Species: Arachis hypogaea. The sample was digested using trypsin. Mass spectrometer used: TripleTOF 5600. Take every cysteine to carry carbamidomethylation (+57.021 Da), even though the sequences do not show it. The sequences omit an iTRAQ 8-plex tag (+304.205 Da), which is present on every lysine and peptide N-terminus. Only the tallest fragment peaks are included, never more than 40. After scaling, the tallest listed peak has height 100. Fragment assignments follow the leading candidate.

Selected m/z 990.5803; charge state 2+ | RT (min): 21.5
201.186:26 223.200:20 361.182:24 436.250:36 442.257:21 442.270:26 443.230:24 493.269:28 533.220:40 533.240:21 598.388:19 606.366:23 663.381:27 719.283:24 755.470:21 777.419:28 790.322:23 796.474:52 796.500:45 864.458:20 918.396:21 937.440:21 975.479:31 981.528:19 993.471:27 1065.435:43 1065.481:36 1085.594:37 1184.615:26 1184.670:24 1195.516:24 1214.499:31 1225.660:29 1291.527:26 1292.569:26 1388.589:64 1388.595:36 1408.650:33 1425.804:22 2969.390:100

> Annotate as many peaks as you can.
mz,ion
442.27,b1
598.39,y2
755.47,b4
796.50,y4
1085.59,b7
1184.67,b8
1225.66,y8
1425.80,y10

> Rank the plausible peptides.
HLSLSDQVPTFK (0.99)

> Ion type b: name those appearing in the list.
b1, b4, b7 and b8.

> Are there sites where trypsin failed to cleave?
No site was missed.

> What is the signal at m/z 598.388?
m/z 598.388 is labelled y2, which refers to the last 2 residues (FK), charge 1+.

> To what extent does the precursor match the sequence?
+8.0 ppm, based on a calculated m/z of 990.5723.